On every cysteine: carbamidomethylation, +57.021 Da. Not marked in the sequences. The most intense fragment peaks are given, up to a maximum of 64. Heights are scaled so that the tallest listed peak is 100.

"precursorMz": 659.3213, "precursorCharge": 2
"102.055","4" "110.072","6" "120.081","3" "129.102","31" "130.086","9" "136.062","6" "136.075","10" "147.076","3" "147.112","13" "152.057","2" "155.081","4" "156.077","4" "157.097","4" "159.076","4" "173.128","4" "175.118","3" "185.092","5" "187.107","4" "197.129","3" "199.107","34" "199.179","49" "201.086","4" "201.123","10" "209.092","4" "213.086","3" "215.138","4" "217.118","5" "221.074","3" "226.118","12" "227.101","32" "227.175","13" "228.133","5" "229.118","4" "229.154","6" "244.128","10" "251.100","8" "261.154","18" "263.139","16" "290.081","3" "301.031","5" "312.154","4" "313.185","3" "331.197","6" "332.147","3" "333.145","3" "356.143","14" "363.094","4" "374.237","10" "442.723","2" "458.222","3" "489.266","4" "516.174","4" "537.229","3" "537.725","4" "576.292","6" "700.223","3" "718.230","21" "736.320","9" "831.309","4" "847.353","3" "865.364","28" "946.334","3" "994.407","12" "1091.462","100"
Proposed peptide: ILPEECSDINK [confident]
Theoretical neutral mass: 1316.6282 Da | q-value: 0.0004 | Observed mass: 1316.628 Da
Explained peaks:
y9 1091.462
a2 199.179
int. PE-CO 199.107
int. PE 227.101
y1-H2O 129.102
y7 865.364
int. PEECSD 718.230
y2 261.154
int. PEE 356.143
y1 147.112
b2 227.175
y8 994.407
y2-NH3 244.128
y3 374.237
int. DI-CO 201.123
y6 736.320
y1-NH3 130.086
y5 576.292
int. IN 228.133
imm. E 102.055
y4 489.266
int. DI 229.118
int. PEEC 516.174
int. CSD 363.094
int. PE-H2O 209.092
y9-NH3++ 537.725
y7-H2O 847.353
y9-H2O++ 537.229
int. EC 290.081

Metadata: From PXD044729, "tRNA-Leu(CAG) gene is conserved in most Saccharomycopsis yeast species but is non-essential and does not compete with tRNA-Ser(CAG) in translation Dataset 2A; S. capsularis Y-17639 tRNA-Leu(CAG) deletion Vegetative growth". Sample species: Saccharomycopsis capsularis. The sample: strain: NRRL Y-17639; genotype: tRNA-Leu(CAG) deletion; material: cells; medium: YPD agar; time: 3 days vegetative growth. The peptides result from digestion with trypsin. Acquisition was done on Q Exactive. Where isotope peaks gave a fragment's charge, it was converted to its singly charged m/z.